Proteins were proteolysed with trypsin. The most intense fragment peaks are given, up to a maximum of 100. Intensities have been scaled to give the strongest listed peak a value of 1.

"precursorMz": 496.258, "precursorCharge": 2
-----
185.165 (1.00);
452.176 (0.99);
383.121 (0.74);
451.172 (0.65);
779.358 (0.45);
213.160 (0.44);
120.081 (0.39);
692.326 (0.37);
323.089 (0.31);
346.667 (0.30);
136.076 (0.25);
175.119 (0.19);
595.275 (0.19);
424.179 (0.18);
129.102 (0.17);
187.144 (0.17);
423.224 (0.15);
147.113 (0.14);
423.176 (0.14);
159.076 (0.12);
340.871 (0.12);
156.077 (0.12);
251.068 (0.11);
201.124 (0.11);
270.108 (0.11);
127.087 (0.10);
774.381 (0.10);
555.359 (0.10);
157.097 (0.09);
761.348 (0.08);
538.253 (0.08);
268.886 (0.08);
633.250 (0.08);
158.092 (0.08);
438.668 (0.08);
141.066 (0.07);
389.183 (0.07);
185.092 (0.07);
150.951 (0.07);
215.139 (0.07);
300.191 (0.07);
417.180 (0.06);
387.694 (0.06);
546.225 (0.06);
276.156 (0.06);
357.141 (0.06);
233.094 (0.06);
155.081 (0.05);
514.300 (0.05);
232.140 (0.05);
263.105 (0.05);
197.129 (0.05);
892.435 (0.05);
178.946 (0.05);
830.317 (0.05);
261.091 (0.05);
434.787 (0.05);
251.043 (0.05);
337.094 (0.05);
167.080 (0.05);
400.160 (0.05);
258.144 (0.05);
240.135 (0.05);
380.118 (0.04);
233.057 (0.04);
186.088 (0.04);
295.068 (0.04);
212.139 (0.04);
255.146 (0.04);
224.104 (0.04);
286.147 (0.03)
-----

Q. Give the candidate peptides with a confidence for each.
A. {"VLSPGDFEK": "secure"}

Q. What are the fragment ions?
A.
  147.113 y1
  276.156 y2
  423.224 y3
  538.253 y4
  595.275 y5
  692.326 y6
  346.667 y6++
  779.358 y7
  892.435 y8
  213.160 b2
  300.191 b3
  129.102 y1-H2O
  258.144 y2-H2O
  761.348 y7-H2O
  185.165 a2
  270.108 internal-PGD
  357.141 internal-SPGD
  417.180 internal-PGDF
  120.081 Imm-F